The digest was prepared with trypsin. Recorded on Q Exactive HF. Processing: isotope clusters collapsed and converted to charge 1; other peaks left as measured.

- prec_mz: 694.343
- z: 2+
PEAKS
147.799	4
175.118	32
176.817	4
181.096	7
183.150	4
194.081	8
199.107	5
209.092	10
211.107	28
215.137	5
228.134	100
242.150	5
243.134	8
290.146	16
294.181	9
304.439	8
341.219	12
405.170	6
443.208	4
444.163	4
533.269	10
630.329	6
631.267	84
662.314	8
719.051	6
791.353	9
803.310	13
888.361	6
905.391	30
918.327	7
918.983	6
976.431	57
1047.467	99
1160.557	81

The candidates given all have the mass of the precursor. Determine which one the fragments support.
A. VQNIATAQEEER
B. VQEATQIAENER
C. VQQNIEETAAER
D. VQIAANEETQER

Choice D, VQIAANEETQER. In terms of matched b and y ions, the counts are 3 for A, 3 for B, 3 for C and 10 for D.

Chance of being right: 0.99
Peaks accounted for: y1+ +R at 175.118, y4+ +TQE at 533.269, y5+ +E at 662.314, y6+ +E at 791.353, y7+ +N at 905.391, y8+ +A at 976.431, y9+ +A at 1047.467, y10+ +I at 1160.557, b2+ +VQ at 228.134, b3+ +I at 341.219, y7-NH3+ at 888.361, b2-NH3+ at 211.107, QI internal at 242.150